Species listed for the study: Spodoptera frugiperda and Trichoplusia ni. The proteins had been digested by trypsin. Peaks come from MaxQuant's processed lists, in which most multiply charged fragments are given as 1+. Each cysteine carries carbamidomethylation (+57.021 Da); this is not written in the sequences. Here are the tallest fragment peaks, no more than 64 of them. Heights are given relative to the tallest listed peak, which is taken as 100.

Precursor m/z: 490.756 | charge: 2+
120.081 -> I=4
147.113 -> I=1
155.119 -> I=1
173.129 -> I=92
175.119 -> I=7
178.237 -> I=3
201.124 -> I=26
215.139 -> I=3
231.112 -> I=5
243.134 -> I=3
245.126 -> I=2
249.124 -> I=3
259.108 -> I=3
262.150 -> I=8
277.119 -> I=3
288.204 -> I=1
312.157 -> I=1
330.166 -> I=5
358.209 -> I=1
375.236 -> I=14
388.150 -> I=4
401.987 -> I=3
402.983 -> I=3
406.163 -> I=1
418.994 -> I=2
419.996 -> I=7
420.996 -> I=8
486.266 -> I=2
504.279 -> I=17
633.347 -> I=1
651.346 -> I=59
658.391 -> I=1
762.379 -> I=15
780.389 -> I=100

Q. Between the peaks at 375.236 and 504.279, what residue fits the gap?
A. Observed difference: 129.043. Matching residue: glutamate (E). Residue mass: 129.043.

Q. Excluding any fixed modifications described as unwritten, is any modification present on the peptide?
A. Nope.

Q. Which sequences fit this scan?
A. SLEFELSR
Estimated confidence: 99%

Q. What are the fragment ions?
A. y1 175.119 | y2 262.150 | y3 375.236 | y4 504.279 | y5 651.346 | y6 780.389 | b2 201.124 | b3 330.166 | y2-NH3 245.126 | y3-NH3 358.209 | y4-H2O 486.266 | y6-H2O 762.379 | b3-H2O 312.157 | a2 173.129 | internal-LE-CO 215.139 | internal-LE 243.134 | internal-EF-CO 249.124 | internal-EF-H2O 259.108 | internal-EF 277.119 | internal-EFE-H2O 388.150 | internal-EFE 406.163 | F immonium 120.081

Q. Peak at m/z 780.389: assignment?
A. The ion observed at m/z 780.389 is y6. It represents the last 6 residues (EFELSR), charge 1+.

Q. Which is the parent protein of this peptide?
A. Kynurenine--oxoglutarate transaminase 3 isoform X1 (LOC113494548, A0A7E5VKD2, Trichoplusia ni), residues 333 to 340.